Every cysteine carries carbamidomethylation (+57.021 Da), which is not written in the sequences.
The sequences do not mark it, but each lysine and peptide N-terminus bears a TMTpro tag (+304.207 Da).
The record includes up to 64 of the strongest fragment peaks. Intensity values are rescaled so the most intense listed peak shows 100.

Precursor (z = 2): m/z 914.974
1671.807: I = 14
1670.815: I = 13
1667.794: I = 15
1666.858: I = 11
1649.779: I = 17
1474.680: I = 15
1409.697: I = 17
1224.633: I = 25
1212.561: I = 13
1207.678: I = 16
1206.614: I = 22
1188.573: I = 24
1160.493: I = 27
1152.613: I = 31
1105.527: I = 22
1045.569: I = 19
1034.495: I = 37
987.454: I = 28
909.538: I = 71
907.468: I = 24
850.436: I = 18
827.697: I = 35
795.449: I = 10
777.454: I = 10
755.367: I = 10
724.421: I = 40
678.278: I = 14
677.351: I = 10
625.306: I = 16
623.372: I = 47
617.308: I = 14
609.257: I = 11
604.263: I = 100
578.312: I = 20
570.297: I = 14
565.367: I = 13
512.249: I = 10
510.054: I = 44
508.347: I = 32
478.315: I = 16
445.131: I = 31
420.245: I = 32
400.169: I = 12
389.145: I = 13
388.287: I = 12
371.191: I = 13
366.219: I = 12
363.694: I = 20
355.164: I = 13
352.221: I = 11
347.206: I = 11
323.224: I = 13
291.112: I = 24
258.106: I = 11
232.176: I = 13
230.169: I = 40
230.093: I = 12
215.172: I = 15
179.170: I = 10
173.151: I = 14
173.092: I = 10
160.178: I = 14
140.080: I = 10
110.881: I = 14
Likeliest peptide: DGEAEEVATN[Deamidated]GK (confident, 99%)
Modified residues: deamidation on N10; Theoretical neutral mass: 1827.9347 Da; Intensity explained: 27%; Cleavages seen: 6 of 11; Taxon: Homo sapiens; Neutral mass: 1827.933 Da; Residues the ladder does not order: G2-A4, E5-V7, G11-K12
Fragment annotation: b1 at 420.245, y2 at 508.347, a3 at 578.312, y3 at 623.372, b4 at 677.351, y4 at 724.421, y5-H2O at 777.454, y5 at 795.449, b7 at 1034.495, b8 at 1105.527, y8 at 1152.613, b9-H2O at 1188.573, y9-NH3 at 1206.614, y11 at 1409.697

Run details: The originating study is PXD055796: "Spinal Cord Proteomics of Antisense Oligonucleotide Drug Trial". Species sampled: Homo sapiens. The sample was digested using trypsin. Spectra from Orbitrap Astral, fragmentation method HCD.